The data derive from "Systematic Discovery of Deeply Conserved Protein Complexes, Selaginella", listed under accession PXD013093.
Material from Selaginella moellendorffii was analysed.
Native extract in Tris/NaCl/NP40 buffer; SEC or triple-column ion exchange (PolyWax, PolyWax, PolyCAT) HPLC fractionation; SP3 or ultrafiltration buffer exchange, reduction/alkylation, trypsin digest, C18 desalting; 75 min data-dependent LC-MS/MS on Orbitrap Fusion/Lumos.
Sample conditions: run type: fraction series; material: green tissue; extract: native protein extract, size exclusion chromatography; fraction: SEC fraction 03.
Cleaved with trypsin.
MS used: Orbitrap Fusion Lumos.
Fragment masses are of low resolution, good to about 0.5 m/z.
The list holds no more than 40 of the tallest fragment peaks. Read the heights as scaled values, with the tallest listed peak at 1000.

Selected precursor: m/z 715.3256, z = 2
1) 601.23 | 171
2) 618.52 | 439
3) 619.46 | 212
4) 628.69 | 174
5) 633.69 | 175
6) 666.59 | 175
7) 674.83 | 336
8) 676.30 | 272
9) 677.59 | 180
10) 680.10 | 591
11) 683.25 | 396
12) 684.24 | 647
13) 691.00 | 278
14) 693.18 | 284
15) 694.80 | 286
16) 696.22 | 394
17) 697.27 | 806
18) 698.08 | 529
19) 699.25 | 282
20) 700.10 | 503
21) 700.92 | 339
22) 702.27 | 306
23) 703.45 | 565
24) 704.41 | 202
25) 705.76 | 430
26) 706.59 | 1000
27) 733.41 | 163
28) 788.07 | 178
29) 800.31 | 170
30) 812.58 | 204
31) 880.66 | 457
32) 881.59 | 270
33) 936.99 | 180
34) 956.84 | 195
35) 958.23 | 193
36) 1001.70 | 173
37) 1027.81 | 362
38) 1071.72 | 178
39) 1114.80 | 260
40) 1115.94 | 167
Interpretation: APM(+15.99)SFFDSTPTGR - 70%; else SPMSFFDTTPSGR - 25%
Another sequence also explains some of the peaks.
Peak annotations (top candidate): y6 at 618.52, y7 +D at 733.41, y8 +F at 880.66, y9 +F at 1027.81, y10 +S at 1114.80, y12(2+) +PM(+15.99) at 680.10, b7 at 812.58, precursor-18(2+) at 706.59, y6 iso1 at 619.46, y10 iso1 at 1115.94